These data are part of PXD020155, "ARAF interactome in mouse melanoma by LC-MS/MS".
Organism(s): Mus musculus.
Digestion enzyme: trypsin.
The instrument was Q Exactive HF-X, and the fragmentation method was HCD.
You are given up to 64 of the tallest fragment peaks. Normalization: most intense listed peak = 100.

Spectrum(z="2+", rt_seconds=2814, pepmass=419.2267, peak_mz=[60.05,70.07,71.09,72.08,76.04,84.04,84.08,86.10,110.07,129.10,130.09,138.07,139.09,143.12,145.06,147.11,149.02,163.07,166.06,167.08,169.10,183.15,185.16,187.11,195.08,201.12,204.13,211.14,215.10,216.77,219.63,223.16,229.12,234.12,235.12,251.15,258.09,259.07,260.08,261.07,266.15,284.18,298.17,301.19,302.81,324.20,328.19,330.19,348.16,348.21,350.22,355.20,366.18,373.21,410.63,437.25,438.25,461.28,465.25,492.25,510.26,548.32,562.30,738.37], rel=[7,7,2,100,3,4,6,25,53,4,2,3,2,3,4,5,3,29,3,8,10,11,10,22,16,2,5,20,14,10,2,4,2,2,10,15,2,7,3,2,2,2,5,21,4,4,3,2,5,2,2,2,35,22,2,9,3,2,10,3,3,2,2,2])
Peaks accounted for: immonium S 60.05 | immonium P 70.07 | immonium V 72.08 | y1 76.04 | immonium L/I 86.10 | immonium H 110.07 | y2-H2O 145.06 | y2 163.07 | int PL-CO 183.15 | a2 187.11 | int LS 201.12 | int PL 211.14 | b2 215.10 | int LH-CO 223.16 | int DL 229.12 | int HP 235.12 | int LH 251.15 | int PLS 298.17 | b3 328.19 | y4-H2O 355.20 | int DLH 366.18 | y4 373.21 | a4 437.25 | b4 465.25 | y5-H2O 492.25 | y5 510.26 | b5 562.30
First choice: VDLHPLSG - 99%
Formula: C37H60N10O12 | Precursor mass error: -0.4 ppm | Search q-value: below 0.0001 | Source protein: SPRY domain containing 3 (Spryd3, E9Q9B3) | Protein positions: 435-442